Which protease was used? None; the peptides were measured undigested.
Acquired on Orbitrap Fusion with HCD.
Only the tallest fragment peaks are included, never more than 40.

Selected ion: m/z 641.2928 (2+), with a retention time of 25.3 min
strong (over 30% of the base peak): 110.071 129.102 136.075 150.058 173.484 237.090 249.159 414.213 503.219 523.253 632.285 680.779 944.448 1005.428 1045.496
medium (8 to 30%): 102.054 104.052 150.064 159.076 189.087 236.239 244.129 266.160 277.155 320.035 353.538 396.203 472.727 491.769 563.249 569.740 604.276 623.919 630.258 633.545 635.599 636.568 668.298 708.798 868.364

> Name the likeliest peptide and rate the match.
YLHKDTGETSM (confident)

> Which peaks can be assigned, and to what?
m/z 102.054: E immonium
m/z 104.052: M immonium
m/z 110.071: H immonium
m/z 136.075: Y immonium
m/z 150.058: y1
m/z 159.076: int TG
m/z 189.087: int TS
m/z 237.090: y2
m/z 244.129: int KD
m/z 249.159: a2
m/z 266.160: int HK
m/z 277.155: b2
m/z 396.203: b3-H2O
m/z 414.213: b3
m/z 472.727: b8++
m/z 503.219: y9++
m/z 523.253: b9++
m/z 632.285: prec-H2O++
m/z 868.364: y8
m/z 944.448: b8
m/z 1005.428: y9
m/z 1045.496: b9

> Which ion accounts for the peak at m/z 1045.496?
You are looking at b9 at m/z 1045.496, which corresponds to the first 9 residues (YLHKDTGET), charge 1+.

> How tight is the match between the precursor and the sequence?
We calculate m/z 641.2926, so the error is +0.3 ppm.

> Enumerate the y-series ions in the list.
y1, y2, y8 and y9.